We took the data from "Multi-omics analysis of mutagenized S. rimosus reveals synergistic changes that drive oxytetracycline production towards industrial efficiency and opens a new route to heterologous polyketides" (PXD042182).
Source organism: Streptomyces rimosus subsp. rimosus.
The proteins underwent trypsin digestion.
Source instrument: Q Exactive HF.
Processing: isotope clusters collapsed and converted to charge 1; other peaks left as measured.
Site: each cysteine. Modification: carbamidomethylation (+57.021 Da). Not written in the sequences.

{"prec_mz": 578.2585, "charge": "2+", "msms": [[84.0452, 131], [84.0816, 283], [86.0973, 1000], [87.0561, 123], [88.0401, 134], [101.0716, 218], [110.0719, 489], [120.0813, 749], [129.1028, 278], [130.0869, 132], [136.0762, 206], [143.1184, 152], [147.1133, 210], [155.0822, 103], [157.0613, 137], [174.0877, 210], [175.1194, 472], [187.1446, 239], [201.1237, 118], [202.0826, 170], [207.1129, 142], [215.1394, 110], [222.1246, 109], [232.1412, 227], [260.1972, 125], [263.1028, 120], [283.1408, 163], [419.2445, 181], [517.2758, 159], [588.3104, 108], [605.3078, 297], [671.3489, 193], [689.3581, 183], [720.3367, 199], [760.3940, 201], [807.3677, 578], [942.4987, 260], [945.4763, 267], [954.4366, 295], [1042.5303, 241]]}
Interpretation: NSFSDADLMR (99%)
PTMs: none
Mass error: -0.2 ppm
Backbone bonds with an ion: 6 of 9
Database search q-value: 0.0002
Source protein: 2,3-dehydroadipyl-CoA hydratase (paaF3, A0ABY3YZC5)
Location: 76-85
Precursor neutral mass: 1154.502 Da
Order not shown by the fragments: N1-S2, A6-D7, L8-M9
Marked peaks: imm. L/I = 86.0973, a1 = 87.0561, imm. D = 88.0401, imm. F = 120.0813, a2 = 174.0877, y1 = 175.1194, b2 = 202.0826, y3 = 419.2445, y5 = 605.3078, y6 = 720.3367, y7 = 807.3677, y8 = 954.4366